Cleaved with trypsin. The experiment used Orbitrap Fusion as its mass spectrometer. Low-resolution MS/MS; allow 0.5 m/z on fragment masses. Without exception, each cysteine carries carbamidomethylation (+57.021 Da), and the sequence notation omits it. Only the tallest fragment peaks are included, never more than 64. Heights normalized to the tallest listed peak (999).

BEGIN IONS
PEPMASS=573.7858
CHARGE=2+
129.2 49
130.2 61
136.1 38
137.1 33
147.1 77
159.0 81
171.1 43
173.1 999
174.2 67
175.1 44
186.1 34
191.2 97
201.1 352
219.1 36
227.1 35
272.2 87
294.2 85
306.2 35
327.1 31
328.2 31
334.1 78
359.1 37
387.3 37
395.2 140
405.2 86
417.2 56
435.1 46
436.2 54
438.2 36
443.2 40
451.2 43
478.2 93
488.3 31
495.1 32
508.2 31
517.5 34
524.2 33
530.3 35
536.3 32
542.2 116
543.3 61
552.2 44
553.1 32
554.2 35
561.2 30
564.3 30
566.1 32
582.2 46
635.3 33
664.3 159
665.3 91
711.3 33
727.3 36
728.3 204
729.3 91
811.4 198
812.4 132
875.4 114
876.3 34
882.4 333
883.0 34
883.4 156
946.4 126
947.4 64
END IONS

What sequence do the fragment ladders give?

Precursor neutral mass is 1145.557 Da (m/z 573.7858, charge state 2+).

y ladder from the C-terminus, baseline water + proton = 19.018:
y1 147.1: +128.1 = K/Q
y2 294.2: +147.1 = F
y3 395.2: +101.0 = T
y4 542.2: +147.0 = a mass that would fit F, or M(+15.99)
y5 728.3: +186.1 = W
y6 875.4: +147.1 = F
y7 946.4: +71.0 = A
Step from the last y ion to MH+: 200.2 = a gap, perhaps A + E, or L/I + S, or T + V

b series (read from the N-terminus; start 1.007, a proton):
b2 201.1: +200.1 = a gap, perhaps A + E, or L/I + S, or T + V
b3 272.2: +71.1 = A

From these steps alone: <200.1>AFW<147.0>TF(K/Q).

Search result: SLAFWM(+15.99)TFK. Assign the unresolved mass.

200.1 = SL (calculated 200.116)
147.0 = M(+15.99) (calculated 147.035)
Peptide mass: 1145.558 Da (calculated).

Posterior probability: 99%
Marked peaks: 147.1 (y(1)), 159.0 (imm W), 173.1 (a(2)), 201.1 (b(2)), 272.2 (b(3)), 294.2 (y(2)), 395.2 (y(3)), 438.2 (y(6)(2+)), 524.2 (y(4)-H2O), 530.3 (y(8)(2+)), 542.2 (y(4)), 711.3 (y(5)-NH3), 728.3 (y(5)), 729.3 (y(5) iso1), 875.4 (y(6)), 876.3 (y(6) iso1), 946.4 (y(7)), 947.4 (y(7) iso1)